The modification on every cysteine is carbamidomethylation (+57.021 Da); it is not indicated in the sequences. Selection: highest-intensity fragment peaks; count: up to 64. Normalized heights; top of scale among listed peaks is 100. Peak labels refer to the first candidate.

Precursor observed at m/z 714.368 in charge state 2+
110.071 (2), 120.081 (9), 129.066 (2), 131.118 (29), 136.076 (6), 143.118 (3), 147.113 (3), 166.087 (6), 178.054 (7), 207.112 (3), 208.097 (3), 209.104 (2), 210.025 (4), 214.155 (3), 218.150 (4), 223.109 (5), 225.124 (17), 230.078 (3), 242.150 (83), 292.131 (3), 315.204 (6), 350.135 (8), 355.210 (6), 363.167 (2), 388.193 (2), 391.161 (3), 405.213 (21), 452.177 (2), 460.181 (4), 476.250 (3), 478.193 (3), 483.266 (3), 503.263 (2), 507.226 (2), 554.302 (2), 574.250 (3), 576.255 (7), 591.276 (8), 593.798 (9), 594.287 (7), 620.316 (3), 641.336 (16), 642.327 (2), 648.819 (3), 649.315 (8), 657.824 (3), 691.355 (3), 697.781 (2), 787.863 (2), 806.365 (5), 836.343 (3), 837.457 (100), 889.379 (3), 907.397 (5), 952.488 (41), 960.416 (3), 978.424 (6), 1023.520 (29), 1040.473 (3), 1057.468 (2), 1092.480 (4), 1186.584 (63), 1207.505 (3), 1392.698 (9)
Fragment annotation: 147.113 y1, 218.150 y2, 355.210 y3, 483.266 y4, 554.302 y5, 641.336 y6, 837.457 y8, 952.488 y9, 1023.520 y10, 1186.584 y11, 593.798 y11^2+, 657.824 y12^2+, 242.150 b2, 405.213 b3, 476.250 b4, 591.276 b5, 503.263 y10-H2O^2+, 648.819 y12-H2O^2+, 649.315 y12-NH3^2+, 225.124 b2-NH3, 574.250 b5-NH3, 214.155 a2, 209.104 int HA, 292.131 int QY, 350.135 int YAD, 363.167 int QYA, 478.193 int QYAD, 620.316 int PVSAQH, 110.071 Imm-H, 136.076 Imm-Y
Proposed sequence: LQYADPVSAQHAK
Match probability: 99%
Other possibilities: none close
Mods: none; Formula: C63H98N18O20; Calculated mass: 1426.7205 Da; Matched intensity: 74%; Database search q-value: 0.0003; From protein: Polypyrimidine tract-binding protein 1 (PTBP1, P26599); Measured neutral mass: 1426.721 Da; Specificity: one end was not made by the enzyme

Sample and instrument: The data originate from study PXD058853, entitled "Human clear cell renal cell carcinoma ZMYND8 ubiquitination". The sample was taken from Homo sapiens. The sample: strain: HEK293T; material: cell lysate immunoprecipitate; genotype: overexpression of tagged ZMYND8, ubiquitin and SPOP. Proteins were cut into peptides with trypsin. Which instrument? LTQ Orbitrap Elite. These are deconvoluted peaks, so an ion of higher charge, the precursor included, can appear at its 1+ m/z.